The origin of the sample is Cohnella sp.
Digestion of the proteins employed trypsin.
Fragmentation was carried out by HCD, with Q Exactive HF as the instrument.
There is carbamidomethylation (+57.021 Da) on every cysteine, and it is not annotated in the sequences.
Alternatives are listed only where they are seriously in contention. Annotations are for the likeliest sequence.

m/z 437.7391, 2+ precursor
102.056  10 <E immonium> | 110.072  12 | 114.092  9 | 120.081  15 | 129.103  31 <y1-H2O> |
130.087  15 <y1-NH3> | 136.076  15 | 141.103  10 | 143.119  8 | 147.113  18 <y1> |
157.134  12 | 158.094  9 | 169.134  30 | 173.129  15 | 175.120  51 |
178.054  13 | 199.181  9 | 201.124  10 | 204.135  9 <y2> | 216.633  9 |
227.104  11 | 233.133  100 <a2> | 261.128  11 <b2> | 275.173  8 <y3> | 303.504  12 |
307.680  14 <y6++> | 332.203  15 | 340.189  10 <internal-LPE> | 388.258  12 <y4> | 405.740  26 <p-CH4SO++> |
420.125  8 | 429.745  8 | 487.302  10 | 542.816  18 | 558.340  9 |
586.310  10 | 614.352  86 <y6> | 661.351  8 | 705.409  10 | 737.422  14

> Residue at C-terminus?
K = lysine.

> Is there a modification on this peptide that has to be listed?
Yes. Modification list: oxidation on M1.

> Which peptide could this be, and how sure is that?
M(ox)LPELAGK
Reliability: very strong

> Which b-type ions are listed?
b2.

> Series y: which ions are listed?
y1, y2, y3, y4 and y6.

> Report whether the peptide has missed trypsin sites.
Zero.

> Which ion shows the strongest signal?
The m/z 233.133 peak is a2, meaning the first 2 residues (ML), charge 1+, minus CO.